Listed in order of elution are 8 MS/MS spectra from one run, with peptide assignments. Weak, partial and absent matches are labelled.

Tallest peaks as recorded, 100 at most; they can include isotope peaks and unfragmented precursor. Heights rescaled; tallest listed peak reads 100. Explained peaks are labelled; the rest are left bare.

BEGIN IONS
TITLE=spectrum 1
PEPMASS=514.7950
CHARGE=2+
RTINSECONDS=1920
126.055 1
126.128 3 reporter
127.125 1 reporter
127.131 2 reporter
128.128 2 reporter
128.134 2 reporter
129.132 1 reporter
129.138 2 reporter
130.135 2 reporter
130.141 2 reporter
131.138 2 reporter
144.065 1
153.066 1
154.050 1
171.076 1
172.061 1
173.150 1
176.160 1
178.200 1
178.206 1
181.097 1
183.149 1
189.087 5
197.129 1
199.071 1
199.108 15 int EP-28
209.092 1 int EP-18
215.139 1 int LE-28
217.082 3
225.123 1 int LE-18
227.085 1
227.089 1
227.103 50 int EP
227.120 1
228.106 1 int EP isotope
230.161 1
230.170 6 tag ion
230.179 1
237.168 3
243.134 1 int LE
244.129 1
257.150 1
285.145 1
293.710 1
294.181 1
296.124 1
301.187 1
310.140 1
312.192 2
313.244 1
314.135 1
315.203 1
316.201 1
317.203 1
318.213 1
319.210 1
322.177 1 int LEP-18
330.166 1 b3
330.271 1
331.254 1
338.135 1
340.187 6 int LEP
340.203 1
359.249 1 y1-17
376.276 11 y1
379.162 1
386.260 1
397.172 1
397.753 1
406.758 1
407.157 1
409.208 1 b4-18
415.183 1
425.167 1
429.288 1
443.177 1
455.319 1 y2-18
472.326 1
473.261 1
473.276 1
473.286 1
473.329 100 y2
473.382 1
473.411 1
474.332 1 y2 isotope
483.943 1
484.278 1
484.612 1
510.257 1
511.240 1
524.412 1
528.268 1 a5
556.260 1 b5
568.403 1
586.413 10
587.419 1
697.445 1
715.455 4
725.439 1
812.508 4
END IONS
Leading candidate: SLEPEPK(tmt)
Conf.: very weak, 35%
Next best: something unlisted - moderate, 65%

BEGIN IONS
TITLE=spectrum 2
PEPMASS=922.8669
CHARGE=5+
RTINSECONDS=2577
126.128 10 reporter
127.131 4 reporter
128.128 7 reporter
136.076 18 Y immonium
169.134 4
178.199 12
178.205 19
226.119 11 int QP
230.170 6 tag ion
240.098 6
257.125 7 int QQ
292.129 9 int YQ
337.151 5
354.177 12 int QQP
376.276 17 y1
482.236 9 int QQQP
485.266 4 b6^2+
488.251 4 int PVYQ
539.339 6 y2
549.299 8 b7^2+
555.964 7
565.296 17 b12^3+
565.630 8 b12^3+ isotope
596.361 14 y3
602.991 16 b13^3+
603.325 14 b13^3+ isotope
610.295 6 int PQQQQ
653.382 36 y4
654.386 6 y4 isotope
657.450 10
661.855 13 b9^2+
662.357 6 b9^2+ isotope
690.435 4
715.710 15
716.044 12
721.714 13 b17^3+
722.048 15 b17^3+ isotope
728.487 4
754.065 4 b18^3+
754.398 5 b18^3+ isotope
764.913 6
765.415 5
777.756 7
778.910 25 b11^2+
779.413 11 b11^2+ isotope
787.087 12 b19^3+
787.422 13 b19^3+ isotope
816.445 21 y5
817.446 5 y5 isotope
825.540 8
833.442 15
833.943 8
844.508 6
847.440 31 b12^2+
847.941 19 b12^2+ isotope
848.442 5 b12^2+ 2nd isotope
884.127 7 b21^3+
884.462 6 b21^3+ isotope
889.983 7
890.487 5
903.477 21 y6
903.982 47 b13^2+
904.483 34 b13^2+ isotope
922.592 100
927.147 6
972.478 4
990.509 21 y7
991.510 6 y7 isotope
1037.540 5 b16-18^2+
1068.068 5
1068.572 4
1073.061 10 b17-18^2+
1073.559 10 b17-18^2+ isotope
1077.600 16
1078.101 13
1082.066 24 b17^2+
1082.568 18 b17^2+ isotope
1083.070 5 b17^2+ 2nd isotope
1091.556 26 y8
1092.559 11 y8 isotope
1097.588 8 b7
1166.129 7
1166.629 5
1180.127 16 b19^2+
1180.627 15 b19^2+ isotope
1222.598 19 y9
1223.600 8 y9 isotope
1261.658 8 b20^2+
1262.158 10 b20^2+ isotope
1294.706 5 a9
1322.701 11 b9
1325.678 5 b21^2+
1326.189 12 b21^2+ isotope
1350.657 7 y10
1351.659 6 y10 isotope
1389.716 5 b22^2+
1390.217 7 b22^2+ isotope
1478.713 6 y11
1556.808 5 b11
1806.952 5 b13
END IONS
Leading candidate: (tmt)-RPTEQQQPQPHHIPTSAPVYQQPQQQQMTSSYGGYK(tmt) isolated at M+1
Conf.: very strong, 99%

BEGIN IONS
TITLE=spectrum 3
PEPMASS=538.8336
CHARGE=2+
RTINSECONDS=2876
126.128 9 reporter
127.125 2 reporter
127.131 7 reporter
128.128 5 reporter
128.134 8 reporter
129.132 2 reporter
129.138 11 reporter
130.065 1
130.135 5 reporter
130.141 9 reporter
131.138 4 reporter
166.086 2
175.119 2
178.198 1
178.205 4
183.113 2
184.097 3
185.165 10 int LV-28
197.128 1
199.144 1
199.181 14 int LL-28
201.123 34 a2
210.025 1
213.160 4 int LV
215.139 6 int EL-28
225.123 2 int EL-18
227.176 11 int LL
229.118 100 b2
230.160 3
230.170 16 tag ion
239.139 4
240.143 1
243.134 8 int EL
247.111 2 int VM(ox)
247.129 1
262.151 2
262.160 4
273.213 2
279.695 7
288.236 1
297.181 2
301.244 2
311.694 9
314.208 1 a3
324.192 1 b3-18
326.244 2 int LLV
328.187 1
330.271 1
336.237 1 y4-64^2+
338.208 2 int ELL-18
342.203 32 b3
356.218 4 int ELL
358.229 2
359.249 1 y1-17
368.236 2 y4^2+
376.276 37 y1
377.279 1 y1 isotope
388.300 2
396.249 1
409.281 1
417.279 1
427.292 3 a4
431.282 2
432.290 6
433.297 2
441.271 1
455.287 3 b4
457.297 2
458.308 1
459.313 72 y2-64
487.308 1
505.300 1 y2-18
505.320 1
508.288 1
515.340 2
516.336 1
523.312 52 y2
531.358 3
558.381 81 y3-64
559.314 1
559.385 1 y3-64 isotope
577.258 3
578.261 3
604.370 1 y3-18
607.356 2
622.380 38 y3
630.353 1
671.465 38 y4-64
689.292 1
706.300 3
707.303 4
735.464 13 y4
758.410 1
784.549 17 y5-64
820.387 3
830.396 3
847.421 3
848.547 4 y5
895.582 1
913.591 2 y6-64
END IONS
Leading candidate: VELLVM(ox)K(tmt)
Conf.: very strong, 99%

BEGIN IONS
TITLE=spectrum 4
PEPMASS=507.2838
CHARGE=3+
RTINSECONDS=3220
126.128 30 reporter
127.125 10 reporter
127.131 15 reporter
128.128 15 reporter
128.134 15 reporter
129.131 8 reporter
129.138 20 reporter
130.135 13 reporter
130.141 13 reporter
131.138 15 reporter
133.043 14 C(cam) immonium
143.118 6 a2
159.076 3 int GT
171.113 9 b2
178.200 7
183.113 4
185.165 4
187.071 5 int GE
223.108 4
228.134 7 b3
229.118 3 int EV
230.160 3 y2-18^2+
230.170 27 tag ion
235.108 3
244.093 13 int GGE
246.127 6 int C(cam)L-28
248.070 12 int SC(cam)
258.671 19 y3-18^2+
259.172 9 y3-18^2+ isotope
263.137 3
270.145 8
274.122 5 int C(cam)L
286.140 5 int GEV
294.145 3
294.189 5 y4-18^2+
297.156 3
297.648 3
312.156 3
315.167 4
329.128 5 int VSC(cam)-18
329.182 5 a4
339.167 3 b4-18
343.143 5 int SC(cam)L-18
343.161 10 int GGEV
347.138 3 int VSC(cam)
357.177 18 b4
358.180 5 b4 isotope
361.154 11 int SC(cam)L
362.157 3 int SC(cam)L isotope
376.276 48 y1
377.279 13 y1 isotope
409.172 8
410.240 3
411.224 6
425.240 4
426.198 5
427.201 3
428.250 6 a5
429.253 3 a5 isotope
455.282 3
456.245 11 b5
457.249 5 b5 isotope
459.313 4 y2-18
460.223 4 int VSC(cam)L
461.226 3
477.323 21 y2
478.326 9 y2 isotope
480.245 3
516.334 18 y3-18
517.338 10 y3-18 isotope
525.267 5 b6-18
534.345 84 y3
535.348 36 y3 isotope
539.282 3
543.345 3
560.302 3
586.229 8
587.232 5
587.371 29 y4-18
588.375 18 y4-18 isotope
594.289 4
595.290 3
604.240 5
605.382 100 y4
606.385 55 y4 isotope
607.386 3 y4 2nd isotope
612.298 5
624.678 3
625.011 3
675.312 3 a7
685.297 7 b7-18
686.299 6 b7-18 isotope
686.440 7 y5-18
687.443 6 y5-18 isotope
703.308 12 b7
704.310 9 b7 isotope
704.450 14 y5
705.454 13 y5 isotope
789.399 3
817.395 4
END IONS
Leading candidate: LGGEVSC(cam)LVAGTK(tmt)
Conf.: very strong, 99%

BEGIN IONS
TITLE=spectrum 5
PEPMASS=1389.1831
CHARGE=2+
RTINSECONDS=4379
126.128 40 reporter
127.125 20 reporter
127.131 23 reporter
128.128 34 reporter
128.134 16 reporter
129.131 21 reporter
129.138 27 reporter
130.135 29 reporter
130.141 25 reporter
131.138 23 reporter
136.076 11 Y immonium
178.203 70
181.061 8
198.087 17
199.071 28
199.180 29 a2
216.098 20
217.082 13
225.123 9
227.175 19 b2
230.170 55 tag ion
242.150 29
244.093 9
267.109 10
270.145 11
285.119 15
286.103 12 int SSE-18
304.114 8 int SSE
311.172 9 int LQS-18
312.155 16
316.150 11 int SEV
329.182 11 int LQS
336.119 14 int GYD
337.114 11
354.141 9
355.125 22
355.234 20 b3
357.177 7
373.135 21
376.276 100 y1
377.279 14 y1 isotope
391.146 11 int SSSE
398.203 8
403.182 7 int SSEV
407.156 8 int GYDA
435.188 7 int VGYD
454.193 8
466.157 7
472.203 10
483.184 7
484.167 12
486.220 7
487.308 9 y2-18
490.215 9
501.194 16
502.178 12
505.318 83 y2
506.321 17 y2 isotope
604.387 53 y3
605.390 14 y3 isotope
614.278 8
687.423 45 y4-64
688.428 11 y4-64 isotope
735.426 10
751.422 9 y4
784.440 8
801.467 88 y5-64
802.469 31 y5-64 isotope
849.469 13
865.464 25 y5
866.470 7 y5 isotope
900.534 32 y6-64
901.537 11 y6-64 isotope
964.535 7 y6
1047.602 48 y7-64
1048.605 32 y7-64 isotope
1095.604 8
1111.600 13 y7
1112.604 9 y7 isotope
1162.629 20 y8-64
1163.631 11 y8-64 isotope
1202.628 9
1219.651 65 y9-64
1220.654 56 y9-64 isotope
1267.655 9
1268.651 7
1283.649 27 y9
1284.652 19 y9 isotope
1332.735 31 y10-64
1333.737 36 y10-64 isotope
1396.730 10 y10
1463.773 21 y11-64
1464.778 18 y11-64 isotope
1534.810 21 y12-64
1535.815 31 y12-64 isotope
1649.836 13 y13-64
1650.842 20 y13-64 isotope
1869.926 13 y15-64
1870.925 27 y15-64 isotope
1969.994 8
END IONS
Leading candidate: ILQSSSEVGYDAMLGDFVNM(ox)VEK(tmt)
Conf.: strong, 85%
Next best: ILQSSSEVGYDAM(ox)LGDFVNMVEK(tmt) - very weak, 10%
These differ only in where the modification sits.

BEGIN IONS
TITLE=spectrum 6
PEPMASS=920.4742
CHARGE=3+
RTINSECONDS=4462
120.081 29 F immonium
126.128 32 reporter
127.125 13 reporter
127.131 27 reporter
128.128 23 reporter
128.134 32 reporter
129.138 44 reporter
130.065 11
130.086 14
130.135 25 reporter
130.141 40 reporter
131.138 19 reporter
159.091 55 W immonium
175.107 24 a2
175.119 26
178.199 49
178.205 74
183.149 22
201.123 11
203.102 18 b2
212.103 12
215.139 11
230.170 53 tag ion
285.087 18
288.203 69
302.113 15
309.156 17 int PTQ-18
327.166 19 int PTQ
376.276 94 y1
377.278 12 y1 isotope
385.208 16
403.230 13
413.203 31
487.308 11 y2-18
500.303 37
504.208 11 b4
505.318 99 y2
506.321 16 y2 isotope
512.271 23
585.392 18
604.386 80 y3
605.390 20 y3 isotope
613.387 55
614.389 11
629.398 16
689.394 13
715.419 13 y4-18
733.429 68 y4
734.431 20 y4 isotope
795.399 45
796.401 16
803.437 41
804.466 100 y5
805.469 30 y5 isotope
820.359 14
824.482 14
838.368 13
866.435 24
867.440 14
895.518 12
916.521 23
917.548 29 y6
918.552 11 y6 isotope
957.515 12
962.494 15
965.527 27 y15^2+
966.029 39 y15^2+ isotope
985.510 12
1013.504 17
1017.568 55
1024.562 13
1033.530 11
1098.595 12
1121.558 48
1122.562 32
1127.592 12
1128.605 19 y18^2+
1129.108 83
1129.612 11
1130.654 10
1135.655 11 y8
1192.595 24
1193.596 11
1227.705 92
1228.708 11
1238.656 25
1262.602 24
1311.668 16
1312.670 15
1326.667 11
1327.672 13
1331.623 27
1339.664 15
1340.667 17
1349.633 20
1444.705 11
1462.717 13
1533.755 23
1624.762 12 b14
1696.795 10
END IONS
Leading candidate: TTWDPTQPPRDLTDAFLAEVEK(tmt)
Conf.: strong, 90%

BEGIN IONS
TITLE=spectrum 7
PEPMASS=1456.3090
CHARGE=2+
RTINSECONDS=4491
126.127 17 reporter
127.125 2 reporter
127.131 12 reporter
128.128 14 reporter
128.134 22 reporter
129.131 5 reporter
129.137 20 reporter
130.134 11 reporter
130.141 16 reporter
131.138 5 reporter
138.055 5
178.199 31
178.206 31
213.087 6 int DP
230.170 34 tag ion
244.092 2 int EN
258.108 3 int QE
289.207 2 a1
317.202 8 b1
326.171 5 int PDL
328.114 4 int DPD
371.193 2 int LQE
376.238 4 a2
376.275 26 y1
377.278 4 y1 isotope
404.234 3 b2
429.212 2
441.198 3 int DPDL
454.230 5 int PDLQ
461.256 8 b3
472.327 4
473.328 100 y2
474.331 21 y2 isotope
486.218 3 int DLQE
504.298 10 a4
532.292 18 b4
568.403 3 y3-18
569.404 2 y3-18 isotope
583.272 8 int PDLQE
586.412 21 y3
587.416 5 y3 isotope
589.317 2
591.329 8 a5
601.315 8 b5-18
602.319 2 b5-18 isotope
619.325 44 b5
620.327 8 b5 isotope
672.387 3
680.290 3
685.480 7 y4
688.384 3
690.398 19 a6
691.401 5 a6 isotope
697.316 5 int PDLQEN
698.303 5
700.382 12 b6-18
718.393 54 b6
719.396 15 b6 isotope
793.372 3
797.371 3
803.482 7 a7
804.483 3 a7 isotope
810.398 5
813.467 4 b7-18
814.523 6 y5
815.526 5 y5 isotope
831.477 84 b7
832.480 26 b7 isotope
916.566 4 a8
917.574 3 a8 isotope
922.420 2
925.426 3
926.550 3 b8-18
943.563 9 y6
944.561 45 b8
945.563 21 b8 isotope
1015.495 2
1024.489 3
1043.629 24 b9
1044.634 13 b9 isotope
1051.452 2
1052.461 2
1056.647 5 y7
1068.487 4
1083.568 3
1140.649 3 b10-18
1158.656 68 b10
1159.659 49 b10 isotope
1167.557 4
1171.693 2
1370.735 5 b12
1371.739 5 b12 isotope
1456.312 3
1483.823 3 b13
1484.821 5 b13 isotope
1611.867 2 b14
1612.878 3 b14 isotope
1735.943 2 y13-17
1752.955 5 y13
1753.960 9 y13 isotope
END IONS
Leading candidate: (tmt)-SSGASVLIVDPDLQENLEEVLPK(tmt) isolated at M+1
Conf.: very strong, 98%

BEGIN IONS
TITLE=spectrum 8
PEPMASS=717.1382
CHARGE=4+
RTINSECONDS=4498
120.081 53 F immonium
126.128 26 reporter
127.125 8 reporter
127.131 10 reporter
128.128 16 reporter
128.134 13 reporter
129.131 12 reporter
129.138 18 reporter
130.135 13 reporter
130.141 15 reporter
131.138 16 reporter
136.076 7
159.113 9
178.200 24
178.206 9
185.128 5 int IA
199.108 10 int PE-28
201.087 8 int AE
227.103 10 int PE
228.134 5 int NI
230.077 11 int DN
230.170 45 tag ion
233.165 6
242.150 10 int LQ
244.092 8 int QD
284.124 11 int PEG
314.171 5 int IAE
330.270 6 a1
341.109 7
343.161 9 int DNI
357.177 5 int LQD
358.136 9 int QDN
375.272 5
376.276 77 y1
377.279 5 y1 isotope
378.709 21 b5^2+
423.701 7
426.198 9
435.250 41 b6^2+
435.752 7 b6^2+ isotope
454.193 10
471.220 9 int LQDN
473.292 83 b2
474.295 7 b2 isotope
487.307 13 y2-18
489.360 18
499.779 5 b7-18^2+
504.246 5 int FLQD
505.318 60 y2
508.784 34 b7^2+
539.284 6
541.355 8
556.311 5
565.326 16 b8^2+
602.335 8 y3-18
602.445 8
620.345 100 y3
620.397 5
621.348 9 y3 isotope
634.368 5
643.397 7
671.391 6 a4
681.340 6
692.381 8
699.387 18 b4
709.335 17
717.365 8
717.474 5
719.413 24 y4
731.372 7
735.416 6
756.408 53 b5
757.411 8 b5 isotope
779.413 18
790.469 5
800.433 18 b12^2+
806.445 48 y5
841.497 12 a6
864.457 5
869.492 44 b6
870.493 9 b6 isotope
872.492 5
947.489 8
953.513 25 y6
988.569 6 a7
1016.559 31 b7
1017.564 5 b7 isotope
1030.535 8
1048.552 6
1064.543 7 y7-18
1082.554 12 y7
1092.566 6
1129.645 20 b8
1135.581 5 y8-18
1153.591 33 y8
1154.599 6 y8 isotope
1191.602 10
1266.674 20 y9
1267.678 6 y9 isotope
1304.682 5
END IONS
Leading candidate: K(tmt)DPEGLFLQDNIIAEFSVDEK(tmt)
Conf.: very strong, 98%

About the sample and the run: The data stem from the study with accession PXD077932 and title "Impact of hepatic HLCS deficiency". The sample under study is from Mus musculus. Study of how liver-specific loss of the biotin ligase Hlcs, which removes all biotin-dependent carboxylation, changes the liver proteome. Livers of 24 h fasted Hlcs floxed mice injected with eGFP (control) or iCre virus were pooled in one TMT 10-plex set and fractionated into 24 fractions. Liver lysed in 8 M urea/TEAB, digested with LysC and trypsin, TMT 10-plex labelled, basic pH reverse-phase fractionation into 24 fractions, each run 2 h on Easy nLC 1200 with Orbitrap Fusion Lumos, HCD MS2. Conditions of this sample: run type: fraction series; material: liver; genotype: Hlcs floxed; time: 24 h fasted; tmt mix: eGFP-injected control and iCre-injected Hlcs liver knockout; fraction: 13. Cleavage enzyme: trypsin. Which instrument and fragmentation? Orbitrap Fusion Lumos and HCD.